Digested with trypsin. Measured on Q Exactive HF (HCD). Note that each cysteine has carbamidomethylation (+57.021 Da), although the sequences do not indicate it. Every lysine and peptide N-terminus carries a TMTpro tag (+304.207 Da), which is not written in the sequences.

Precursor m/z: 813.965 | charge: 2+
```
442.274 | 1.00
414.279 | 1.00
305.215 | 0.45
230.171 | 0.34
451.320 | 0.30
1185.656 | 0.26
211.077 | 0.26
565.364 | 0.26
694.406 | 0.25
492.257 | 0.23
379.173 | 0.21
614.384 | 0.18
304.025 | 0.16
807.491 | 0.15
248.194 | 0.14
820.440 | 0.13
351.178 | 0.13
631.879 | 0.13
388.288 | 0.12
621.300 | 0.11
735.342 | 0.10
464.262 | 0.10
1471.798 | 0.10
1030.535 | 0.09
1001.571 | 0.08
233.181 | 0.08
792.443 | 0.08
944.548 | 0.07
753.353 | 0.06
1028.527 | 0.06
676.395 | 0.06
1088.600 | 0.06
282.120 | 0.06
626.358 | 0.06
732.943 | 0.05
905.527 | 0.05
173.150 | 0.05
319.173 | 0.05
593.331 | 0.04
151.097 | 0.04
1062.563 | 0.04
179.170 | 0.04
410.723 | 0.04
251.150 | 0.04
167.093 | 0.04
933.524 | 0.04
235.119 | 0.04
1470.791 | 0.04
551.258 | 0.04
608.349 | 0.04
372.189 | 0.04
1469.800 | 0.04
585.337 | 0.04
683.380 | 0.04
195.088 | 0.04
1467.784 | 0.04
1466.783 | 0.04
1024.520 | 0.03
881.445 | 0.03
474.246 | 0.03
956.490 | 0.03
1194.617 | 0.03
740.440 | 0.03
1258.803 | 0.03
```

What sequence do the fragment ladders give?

The precursor ion at m/z 813.965 carries charge 2+, so its neutral mass is 1625.915 Da.

Starting from water plus a proton (19.018), the y series reads from the C-terminus:
y1 451.320: +432.302 = K(+304.21)
y2 565.364: +114.044 = N
y3 694.406: +129.042 = E
y4 807.491: +113.085 = L/I
y5 944.548: +137.057 = H
y6 1001.571: +57.023 = G
y7 1088.600: +87.029 = S
y8 1185.656: +97.056 = P
From: last y ion; to: whole peptide (MH+); difference: 441.27 = H with the terminal +304.21

The b series goes from the N-terminus, and its starting value is a proton (1.007):
b1 442.274: +441.267 = H with the terminal +304.21
b3 626.358: +184.084 = tentatively P + S, order unknown
b4 683.380: +57.022 = G
b5 820.440: +137.060 = H
b6 933.524: +113.084 = L/I
b7 1062.563: +129.039 = E
The gap from the last b ion to the whole peptide (MH+, less water) is 546.35, which corresponds to tentatively K(+304.21) + N, order unknown

The matching sequence is HPSGHLENK, which has a calculated mass of 1625.913 Da. The mass differences alone cannot distinguish L from I.

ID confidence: 99%
Marked peaks:
451.320: y1+
565.364: y2+
694.406: y3+
807.491: y4+
944.548: y5+
1001.571: y6+
1088.600: y7+
1185.656: y8+
593.331: y8++
442.274: b1+
626.358: b3+
683.380: b4+
820.440: b5+
410.723: b5++
933.524: b6+
1062.563: b7+
676.395: y3-H2O+
464.262: y5-NH3++
608.349: b3-H2O+
414.279: a1+
792.443: a5+
905.527: a6+
167.093: internal-GH-CO
195.088: internal-GH
251.150: internal-HL
282.120: internal-SGH
379.173: internal-PSGH
492.257: internal-PSGHL
621.300: internal-PSGHLE
305.215: cleaved tag